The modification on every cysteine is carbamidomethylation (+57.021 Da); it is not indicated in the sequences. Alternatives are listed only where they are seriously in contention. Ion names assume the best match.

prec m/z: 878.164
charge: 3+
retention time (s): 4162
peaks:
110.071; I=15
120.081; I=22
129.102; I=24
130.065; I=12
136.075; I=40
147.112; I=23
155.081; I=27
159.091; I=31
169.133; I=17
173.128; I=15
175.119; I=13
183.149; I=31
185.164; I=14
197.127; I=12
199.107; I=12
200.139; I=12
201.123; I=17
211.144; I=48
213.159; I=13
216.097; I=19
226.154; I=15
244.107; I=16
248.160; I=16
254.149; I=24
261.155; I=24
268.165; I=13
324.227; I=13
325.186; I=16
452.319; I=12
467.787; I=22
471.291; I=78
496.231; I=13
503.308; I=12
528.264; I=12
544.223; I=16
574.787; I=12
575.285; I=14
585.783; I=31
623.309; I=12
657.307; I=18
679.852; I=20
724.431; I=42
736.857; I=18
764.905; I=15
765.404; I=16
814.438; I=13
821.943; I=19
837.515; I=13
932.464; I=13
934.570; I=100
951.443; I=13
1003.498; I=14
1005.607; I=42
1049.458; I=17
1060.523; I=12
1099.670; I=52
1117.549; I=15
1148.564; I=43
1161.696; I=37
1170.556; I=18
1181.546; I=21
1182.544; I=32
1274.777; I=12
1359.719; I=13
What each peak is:
mz,ion
110.071,Imm-H
129.102,y1-18
147.112,y1
155.081,b2
169.133,int PV-28
183.149,int PL-28
197.127,int PV
211.144,int PL
216.097,int TN
226.154,a3
254.149,b3
261.155,y2
268.165,int VAP
324.227,int PLL
325.186,int PLN
467.787,y9^2
471.291,y4
503.308,y10^2
574.787,b11^2
575.285,b11^2 M+1
623.309,b12^2
679.852,b13^2
724.431,y7
764.905,b15^2
765.404,b15^2 M+1
814.438,b16^2
837.515,y8
934.570,y9
1005.607,y10
1148.564,b11
1161.696,y12
1274.777,y13
Top hit: GPVETNTAHLQPLLGVAPLGPVPLNK
Probability correct: 99%
Runners-up: -
Modifications: none
Share of listed intensity explained: 58%
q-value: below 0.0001
Residues the ladder does not order: G1-P2, E4-Q11, G20-V22, P23-L24

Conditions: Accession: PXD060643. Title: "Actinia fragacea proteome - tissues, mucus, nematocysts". The analysed material came from Actinia fragacea. Sample details: material: nematocysts; extract: SDT buffer protein extract, trypsin digest. Cleavage enzyme: trypsin. Spectra were acquired on Q Exactive HF.